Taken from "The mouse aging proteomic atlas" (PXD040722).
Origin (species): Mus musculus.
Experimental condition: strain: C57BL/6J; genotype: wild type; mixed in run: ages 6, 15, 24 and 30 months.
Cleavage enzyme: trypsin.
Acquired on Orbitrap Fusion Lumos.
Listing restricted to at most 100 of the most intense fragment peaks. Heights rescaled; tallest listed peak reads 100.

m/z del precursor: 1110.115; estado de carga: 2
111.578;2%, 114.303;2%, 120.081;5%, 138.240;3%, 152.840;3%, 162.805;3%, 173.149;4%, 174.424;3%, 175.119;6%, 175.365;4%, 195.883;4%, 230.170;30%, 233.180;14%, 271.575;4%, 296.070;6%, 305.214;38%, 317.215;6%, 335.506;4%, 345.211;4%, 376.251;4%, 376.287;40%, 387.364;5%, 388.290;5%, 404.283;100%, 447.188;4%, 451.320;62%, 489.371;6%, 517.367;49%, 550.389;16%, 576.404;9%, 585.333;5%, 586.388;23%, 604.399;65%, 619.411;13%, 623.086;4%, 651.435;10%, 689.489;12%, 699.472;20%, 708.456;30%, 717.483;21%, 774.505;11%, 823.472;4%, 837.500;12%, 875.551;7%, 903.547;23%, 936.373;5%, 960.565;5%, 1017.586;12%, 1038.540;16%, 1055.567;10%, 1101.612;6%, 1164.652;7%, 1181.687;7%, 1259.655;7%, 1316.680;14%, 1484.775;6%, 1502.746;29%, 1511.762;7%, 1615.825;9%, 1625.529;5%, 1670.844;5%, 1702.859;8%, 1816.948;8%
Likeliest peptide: [TMTpro]-VLSIGEGGFW[Dioxidation]EGTVK[TMTpro], 0.90
PTMs: a TMTpro tag on the N-terminus, dioxidation on W10 and a TMTpro tag on K15 | Calculated mass: 2218.2131 Da | Share of listed intensity explained: 78% | Backbone bonds with an ion: 14 of 14 | Source protein: SH3 and multiple ankyrin repeat domains protein 3 (Shank3, Q4ACU6) | Protein's organism: Mus musculus | Precursor neutral mass: 2218.215 Da
Explained peaks:
* 451.32 = y1
* 550.39 = y2
* 651.44 = y3
* 708.46 = y4
* 837.50 = y5
* 1055.57 = y6
* 1259.66 = y8
* 1316.68 = y9
* 1502.75 = y11
* 1615.83 = y12
* 1702.86 = y13
* 404.28 = b1
* 517.37 = b2
* 604.40 = b3
* 717.48 = b4
* 774.51 = b5
* 903.55 = b6
* 960.57 = b7
* 1017.59 = b8
* 1164.65 = b9
* 1511.76 = b11
* 1038.54 = y6-NH3
* 586.39 = b3-H2O
* 699.47 = b4-H2O
* 376.29 = a1
* 489.37 = a2
* 576.40 = a3
* 689.49 = a4
* 875.55 = a6
* 120.08 = immonium F
* 305.21 = whole tag